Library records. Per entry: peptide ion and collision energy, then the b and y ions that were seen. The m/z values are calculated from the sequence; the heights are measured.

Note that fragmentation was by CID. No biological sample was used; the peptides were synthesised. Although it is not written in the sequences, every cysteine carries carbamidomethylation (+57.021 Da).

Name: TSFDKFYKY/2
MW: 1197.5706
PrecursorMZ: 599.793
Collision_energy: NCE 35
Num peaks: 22
182.08 6 y_1
189.09 15 b_2
310.18 19 y_2
336.16 2 b_3
363.68 1 b_6++
374.71 2 y_5++
432.22 1 y_6++
445.21 1 b_7++
451.18 20 b_4
473.24 12 y_3
505.75 86 y_7++
509.26 30 b_8++
549.27 28 y_8++
579.28 8 b_5
620.31 16 y_4
726.35 25 b_6
748.40 28 y_5
863.43 25 y_6
889.41 100 b_7
1010.50 35 y_7
1017.50 20 b_8
1097.53 2 y_8

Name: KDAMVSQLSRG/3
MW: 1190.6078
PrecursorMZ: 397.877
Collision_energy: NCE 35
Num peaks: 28
116.57 1 y_2++
160.09 1 y_3++
216.63 22 y_4++
223.61 1 b_4++
232.14 5 y_2
244.13 1 b_2
273.14 7 b_5++
280.66 22 y_5++
315.17 1 b_3
316.66 26 b_6++
319.17 80 y_3
324.18 44 y_6++
373.71 5 y_7++
380.69 23 b_7++
432.26 100 y_4
437.23 45 b_8++
439.23 1 y_8++
446.21 22 b_4
474.75 12 y_9++
480.74 4 b_9++
545.28 66 b_5
558.80 6 b_10++
560.32 20 y_5
632.31 18 b_6
647.35 5 y_6
746.42 2 y_7
760.37 20 b_7
873.45 1 b_8

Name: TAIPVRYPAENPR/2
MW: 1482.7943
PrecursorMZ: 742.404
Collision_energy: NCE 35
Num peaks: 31
272.17 19 y_2
286.18 4 b_3
383.23 2 b_4
386.21 65 y_3
401.23 2 b_7++
423.71 1 y_7++
482.30 3 b_5
485.28 1 b_9++
501.76 7 y_8++
515.26 5 y_4
549.80 2 b_10++
551.29 4 y_9++
586.29 7 y_5
599.82 32 y_10++
606.82 1 b_11++
638.40 27 b_6
655.35 2 b_12++
656.36 13 y_11++
683.35 68 y_6
691.88 5 y_12++
801.46 12 b_7
846.41 57 y_7
898.51 1 b_8
969.55 11 b_9
1002.51 1 y_8
1098.59 100 b_10
1101.58 2 y_9
1198.63 7 y_10
1212.64 49 b_11
1309.69 5 b_12
1311.72 5 y_11

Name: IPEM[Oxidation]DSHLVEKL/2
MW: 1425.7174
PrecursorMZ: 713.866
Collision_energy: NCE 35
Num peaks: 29
211.14 1 b_2
260.20 6 y_2
340.19 1 b_3
389.24 8 y_3
413.25 1 y_7++
413.67 1 b_7++
470.22 7 b_8++
487.22 36 b_4
488.31 10 y_4
519.75 5 b_9++
544.28 3 y_9++
584.27 25 b_10++
601.39 11 y_5
602.25 10 b_5
608.80 7 y_10++
648.32 53 b_11++
657.32 100 y_11++
689.28 1 b_6
738.45 2 y_6
825.48 11 y_7
826.34 10 b_7
939.42 13 b_8
940.51 8 y_8
1038.49 32 b_9
1087.55 3 y_9
1167.54 23 b_10
1216.59 5 y_10
1295.63 1 b_11
1313.64 1 y_11

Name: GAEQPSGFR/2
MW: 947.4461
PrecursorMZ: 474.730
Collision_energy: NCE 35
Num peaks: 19
129.07 1 b_2
175.12 2 y_1
233.62 1 y_4++
258.11 29 b_3
282.15 6 y_5++
322.19 1 y_2
346.18 4 y_6++
379.21 4 y_3
386.17 34 b_4
410.70 19 y_7++
446.22 1 y_8++
466.24 12 y_4
483.22 1 b_5
563.29 100 y_5
570.25 2 b_6
627.27 1 b_7
691.35 15 y_6
774.34 2 b_8
820.39 3 y_7

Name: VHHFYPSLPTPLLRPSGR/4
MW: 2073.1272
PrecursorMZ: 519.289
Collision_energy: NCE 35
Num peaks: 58
160.09 1 y_3++
174.43 1 b_4+++
175.12 1 y_1
191.45 1 y_5+++
208.62 1 y_4++
229.14 1 y_6+++
232.14 1 y_2
237.13 2 b_2
261.13 2 b_6+++
261.13 2 b_4++
290.14 1 b_7+++
299.19 1 y_8+++
319.17 1 y_3
327.84 1 b_8+++
332.87 1 y_9+++
342.67 12 b_5++
343.21 4 y_6++
360.19 1 b_9+++
365.22 47 y_10+++
374.19 2 b_3
391.19 7 b_6++
393.87 1 b_10+++
399.75 1 y_7++
402.92 5 y_11+++
416.23 2 y_4
426.22 6 b_11+++
434.71 9 b_7++
448.28 16 y_8++
464.28 73 y_13+++
491.25 98 b_8++
498.80 9 y_9++
521.26 1 b_4
539.78 3 b_9++
547.33 100 y_10++
553.64 1 b_14+++
567.65 1 y_15+++
572.33 2 y_5
585.99 3 b_15+++
590.30 4 b_10++
603.87 10 y_11++
613.34 10 y_16+++
615.01 1 b_16+++
638.83 3 b_11++
647.39 16 y_12++
684.33 25 b_5
685.41 13 y_6
695.37 1 b_12++
695.91 23 y_13++
777.44 1 y_14++
781.38 2 b_6
798.49 1 y_7
868.41 3 b_7
878.49 1 b_15++
895.55 1 y_8
919.51 1 y_16++
950.52 1 b_17++
981.49 6 b_8
996.59 1 y_9

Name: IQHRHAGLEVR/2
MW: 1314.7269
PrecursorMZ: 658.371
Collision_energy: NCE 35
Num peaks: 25
242.15 1 b_2
274.19 61 y_2
336.69 1 b_5++
372.21 1 b_6++
379.21 4 b_3
400.72 3 b_7++
403.23 3 y_3
457.26 3 b_8++
469.27 5 y_8++
516.31 2 y_4
521.78 17 b_9++
535.31 16 b_4
537.80 13 y_9++
571.31 12 b_10++
573.34 7 y_5
644.37 12 y_6
672.37 6 b_5
743.41 7 b_6
781.43 39 y_7
800.43 3 b_7
913.51 9 b_8
937.53 1 y_8
1042.55 100 b_9
1074.59 1 y_9
1141.62 17 b_10

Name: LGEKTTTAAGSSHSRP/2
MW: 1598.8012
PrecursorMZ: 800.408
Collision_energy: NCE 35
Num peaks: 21
300.16 3 b_3
359.20 2 y_3
428.25 7 b_4
496.26 6 y_4
529.30 22 b_5
583.29 4 y_5
650.83 20 y_13++
670.33 22 y_6
727.35 46 y_7
731.39 16 b_7
742.88 100 b_15++
743.87 8 y_15++
869.42 37 y_9
873.47 10 b_9
930.49 3 b_10
970.47 26 y_10
1017.52 3 b_11
1071.52 43 y_11
1104.55 2 b_12
1172.57 49 y_12
1241.61 7 b_13

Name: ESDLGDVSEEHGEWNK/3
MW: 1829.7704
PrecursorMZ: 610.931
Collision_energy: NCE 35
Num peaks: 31
217.08 1 b_2
224.12 1 y_3++
261.16 1 y_2
288.64 1 y_4++
317.15 1 y_5++
332.11 1 b_3
385.68 1 y_6++
445.19 1 b_4
447.24 1 y_3
450.20 1 y_7++
502.21 1 b_5
514.73 3 y_8++
558.24 14 y_9++
576.28 1 y_4
617.24 1 b_6
628.26 1 b_12++
633.30 1 y_5
665.29 15 y_11++
692.78 1 b_13++
693.80 100 y_12++
716.31 1 b_7
750.34 6 y_13++
770.36 1 y_6
803.34 1 b_8
807.86 6 y_14++
851.37 1 y_15++
899.40 1 y_7
932.38 1 b_9
1028.44 1 y_8
1061.43 1 b_10
1115.48 1 y_9

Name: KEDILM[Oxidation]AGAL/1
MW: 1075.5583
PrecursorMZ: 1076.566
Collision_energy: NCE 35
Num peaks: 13
331.20 1 y_4
373.17 1 b_3
478.23 3 y_5
486.26 4 b_4
591.32 4 y_6
599.34 19 b_5
704.40 4 y_7
746.38 13 b_6
817.41 36 b_7
819.43 1 y_8
874.43 19 b_8
945.47 100 b_9
948.47 2 y_9

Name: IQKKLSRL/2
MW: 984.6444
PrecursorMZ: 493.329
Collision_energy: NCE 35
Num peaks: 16
242.15 43 b_2
288.20 1 y_2
308.71 3 y_5++
370.24 7 b_3
372.76 46 y_6++
375.24 21 y_3
427.78 38 b_7++
436.79 82 y_7++
488.32 38 y_4
498.34 1 b_4
611.42 7 b_5
616.41 94 y_5
698.46 1 b_6
744.51 100 y_6
854.56 1 b_7
872.57 2 y_7

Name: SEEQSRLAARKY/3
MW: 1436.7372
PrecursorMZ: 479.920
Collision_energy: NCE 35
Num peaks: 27
155.59 1 y_2++
182.08 1 y_1
217.08 10 b_2
269.16 1 y_4++
304.68 1 y_5++
310.18 1 y_2
346.12 1 b_3
359.16 2 b_6++
361.22 1 y_6++
415.70 1 b_7++
439.27 2 y_7++
451.22 3 b_8++
466.28 1 y_3
474.18 9 b_4
486.74 1 b_9++
537.31 4 y_4
546.82 10 y_9++
561.22 1 b_5
564.79 1 b_10++
608.35 3 y_5
611.34 100 y_10++
628.84 4 b_11++
675.86 5 y_11++
717.32 1 b_6
721.44 2 y_6
830.40 1 b_7
901.44 1 b_8